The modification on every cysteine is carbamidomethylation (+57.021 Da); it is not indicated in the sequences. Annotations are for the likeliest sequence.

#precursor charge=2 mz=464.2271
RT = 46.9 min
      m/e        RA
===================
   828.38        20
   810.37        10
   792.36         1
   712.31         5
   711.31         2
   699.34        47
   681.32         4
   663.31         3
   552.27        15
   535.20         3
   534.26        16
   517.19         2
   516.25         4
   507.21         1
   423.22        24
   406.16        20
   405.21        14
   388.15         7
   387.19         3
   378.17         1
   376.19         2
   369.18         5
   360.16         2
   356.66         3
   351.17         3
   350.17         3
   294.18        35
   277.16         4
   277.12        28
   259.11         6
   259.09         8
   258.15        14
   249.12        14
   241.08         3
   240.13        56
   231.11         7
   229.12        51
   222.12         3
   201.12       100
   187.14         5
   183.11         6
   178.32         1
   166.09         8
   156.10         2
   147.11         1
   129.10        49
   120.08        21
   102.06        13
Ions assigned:
- y1 +F, 166.09
- y2 +K, 294.18
- y3 +E, 423.22
- y4 +E, 552.27
- y5 +F, 699.34
- y5^2, 350.17
- y6 +E, 828.38
- b2 +VE, 229.12
- b3 +F, 376.19
- y2-17, 277.16
- y3-18, 405.21
- y4-18, 534.26
- y5-18, 681.32
- y6-18, 810.37
- a2, 201.12
- internal EK-18, 240.13
- internal EE-18, 241.08
- internal EF-28, 249.12
- internal EK, 258.15
- internal EE, 259.09
- internal EF-18, 259.11
- internal EF, 277.12
- internal EEK-18, 369.18
- internal EEK, 387.19
- internal EFE-18, 388.15
- internal EFE, 406.16
- internal EFEE, 535.20
- Imm-E, 102.06
- Imm-F, 120.08
Top candidate: VEFEEKF (prob. 0.99)
Molecular formula: C44H62N8O14 | Precursor mass error: +1.2 ppm | Intensity explained: 85% | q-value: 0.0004 | Residues whose order the peaks leave open: none

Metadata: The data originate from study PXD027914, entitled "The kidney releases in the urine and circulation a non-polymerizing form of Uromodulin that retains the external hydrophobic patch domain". Source species: Homo sapiens. Sample details: method: Orbitrap Fusion Lumos, chymotrypsin digest, EThcD. Peptides were generated by digestion with chymotrypsin. How were the ions fragmented? By HCD.